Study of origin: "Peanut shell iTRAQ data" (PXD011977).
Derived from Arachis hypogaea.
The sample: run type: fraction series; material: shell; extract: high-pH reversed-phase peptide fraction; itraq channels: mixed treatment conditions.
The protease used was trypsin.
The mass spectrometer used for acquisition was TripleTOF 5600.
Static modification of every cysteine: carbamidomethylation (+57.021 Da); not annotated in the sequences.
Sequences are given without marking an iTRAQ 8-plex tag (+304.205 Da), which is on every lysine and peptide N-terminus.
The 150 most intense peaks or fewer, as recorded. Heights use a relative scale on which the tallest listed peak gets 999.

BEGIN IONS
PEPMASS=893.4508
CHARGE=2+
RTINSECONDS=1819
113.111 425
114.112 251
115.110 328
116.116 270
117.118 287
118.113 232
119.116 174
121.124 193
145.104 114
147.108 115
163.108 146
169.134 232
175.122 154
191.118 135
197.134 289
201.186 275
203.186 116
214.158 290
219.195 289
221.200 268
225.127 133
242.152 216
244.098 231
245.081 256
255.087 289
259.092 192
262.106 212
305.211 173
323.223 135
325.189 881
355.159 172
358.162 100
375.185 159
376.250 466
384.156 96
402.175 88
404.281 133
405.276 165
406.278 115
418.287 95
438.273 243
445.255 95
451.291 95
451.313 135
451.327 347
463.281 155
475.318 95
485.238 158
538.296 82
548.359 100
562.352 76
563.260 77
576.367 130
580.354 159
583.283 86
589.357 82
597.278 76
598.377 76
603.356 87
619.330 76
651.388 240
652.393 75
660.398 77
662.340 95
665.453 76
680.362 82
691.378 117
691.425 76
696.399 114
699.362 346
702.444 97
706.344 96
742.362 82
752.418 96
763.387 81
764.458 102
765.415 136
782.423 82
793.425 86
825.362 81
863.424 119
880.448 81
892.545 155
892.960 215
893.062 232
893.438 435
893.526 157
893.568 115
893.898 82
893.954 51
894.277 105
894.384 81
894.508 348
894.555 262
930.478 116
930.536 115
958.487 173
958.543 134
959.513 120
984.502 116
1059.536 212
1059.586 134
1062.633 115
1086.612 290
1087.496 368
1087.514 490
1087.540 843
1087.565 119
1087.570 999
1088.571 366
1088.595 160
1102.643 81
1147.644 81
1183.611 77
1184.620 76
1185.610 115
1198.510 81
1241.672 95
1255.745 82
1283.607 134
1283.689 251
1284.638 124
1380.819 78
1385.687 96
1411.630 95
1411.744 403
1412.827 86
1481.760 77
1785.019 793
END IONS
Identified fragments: 262.106 = y2 +QD, 375.185 = y3 +I, 699.362 = y6 +PVQ, 376.250 = b1 +A, 463.281 = b2 +S, 576.367 = b3 +I, 1087.565 = b8, 1283.689 = b10 +PV, 1411.744 = b11 +Q, 244.098 = y2-H2O, 245.081 = y2-NH3, 358.162 = y3-NH3, 485.238 = y4-H2O, 305.211 = whole tag, 113.111 = reporter, 114.112 = reporter, 115.110 = reporter, 116.116 = reporter, 117.118 = reporter, 118.113 = reporter, 119.116 = reporter
Likeliest peptide: ASIDN[Ammonia-loss]GLEPVQIQD [65%]
Observed mass: 1784.887 Da